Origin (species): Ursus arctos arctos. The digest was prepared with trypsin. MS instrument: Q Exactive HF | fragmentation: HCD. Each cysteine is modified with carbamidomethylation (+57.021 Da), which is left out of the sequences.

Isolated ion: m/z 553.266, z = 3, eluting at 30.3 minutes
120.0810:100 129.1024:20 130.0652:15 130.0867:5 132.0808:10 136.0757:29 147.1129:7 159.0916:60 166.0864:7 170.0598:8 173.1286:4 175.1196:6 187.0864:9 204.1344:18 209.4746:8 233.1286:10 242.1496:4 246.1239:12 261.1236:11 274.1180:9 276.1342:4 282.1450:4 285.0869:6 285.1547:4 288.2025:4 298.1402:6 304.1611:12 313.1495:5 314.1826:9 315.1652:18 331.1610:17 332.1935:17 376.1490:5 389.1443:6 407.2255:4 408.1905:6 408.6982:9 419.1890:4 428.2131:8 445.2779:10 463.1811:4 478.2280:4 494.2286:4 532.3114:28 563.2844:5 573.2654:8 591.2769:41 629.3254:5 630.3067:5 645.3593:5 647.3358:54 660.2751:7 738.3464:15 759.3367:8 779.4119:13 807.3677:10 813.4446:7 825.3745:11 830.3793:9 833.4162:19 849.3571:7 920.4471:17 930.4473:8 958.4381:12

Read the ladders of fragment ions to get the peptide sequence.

Since the precursor at m/z 553.266 has charge 3+, its neutral mass is 1656.776 Da.

Series: y; read from: C-terminus; start: water plus a proton (19.018):
y1 147.1129: +128.0951 = K
y2 204.1344: +57.0215 = G
y3 332.1935: +128.0591 = Q
y4 445.2779: +113.0844 = L/I
y5 532.3114: +87.0335 = S
y6 647.3358: +115.0244 = D
y7 833.4162: +186.0804 = W
y8 920.4471: +87.0309 = S
What remains between the final y ion and the whole peptide (MH+)? 737.34 = residues left unassigned

The b-ion series, read from the N-terminus, with a start of 1.007 (one proton):
b(n) 331.1610: +330.1537 = residues left unassigned
b(n) 428.2131: +97.0521 = P
b(n) 591.2769: +163.0638 = Y
b(n) 738.3464: +147.0695 = F
b(n) 825.3745: +87.0281 = S

The steps fix [330.1537]PYFSWDSLQGK, where a mass stands for residues that they leave open. L = Leu or Ile.

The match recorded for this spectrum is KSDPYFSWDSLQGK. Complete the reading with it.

KSD weighs 330.154, for the gap of 330.1537.
Whole peptide: calculated 1656.778 Da, measured 1656.776.

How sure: very strong, 99%
Assignments: F immonium at 120.0810; y1-H2O+ at 129.1024; y1-NH3+ at 130.0867; Y immonium at 136.0757; y1+ at 147.1129; W immonium at 159.0916; b3++ at 166.0864; y2+ at 204.1344; PY-CO internal at 233.1286; LQ internal at 242.1496; SW-CO internal at 246.1239; PY internal at 261.1236; SW internal at 274.1180; b3-H2O+ at 313.1495; y3-H2O+ at 314.1826; y3-NH3+ at 315.1652; b3+ at 331.1610; y3+ at 332.1935; DPY internal at 376.1490; SWD internal at 389.1443; PYF internal at 408.1905; y7-NH3++ at 408.6982; b4+ at 428.2131; y4+ at 445.2779; SDPY internal at 463.1811; y5+ at 532.3114; a5+ at 563.2844; b5-H2O+ at 573.2654; b5+ at 591.2769; y6-H2O+ at 629.3254; y6-NH3+ at 630.3067; y6+ at 647.3358; b6+ at 738.3464; b7-H2O+ at 807.3677; b7+ at 825.3745; y7+ at 833.4162; y8+ at 920.4471